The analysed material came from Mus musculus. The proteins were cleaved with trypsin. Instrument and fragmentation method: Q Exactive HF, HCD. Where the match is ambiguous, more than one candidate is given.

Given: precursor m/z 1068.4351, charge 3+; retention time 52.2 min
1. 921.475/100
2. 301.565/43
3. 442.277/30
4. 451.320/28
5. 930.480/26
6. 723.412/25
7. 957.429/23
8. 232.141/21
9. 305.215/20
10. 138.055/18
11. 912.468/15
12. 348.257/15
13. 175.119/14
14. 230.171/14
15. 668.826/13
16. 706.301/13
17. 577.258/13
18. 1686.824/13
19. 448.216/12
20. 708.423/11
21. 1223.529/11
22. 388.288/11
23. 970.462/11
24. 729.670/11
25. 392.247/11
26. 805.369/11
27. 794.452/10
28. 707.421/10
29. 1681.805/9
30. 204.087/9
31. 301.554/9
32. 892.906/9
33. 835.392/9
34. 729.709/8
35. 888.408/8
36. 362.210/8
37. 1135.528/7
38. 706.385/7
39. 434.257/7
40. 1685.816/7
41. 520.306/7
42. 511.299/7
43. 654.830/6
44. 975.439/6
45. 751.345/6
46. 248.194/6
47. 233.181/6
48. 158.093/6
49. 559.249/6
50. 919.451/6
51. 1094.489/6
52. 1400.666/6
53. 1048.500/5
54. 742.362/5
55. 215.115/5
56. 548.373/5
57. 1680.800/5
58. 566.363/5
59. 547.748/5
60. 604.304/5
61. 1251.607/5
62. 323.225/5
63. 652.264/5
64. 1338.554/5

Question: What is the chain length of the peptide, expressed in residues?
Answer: Peptide length = 24 residues.

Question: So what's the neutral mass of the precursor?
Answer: 3202.283 Da; that is (m/z − 1.00728) times 3.

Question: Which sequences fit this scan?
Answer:
#1 (tmtpro)-FRDPGSENEFADDEHS(ph)T(ph)VEESEGR (prob. 0.99)

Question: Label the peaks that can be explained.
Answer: 158.093: y1-NH3; 175.119: y1; 215.115: y2-NH3; 232.141: y2; 305.215: cleaved tag; 362.210: b3++; 448.216: y4; 559.249: y5-H2O; 577.258: y5; 604.304: b8++; 668.826: b9++; 706.301: y6; 706.385: b3-NH3; 723.412: b3; 742.362: b10++; 805.369: y7; 835.392: b12++; 888.408: y8-H3PO4; 892.906: b13++; 957.429: b14++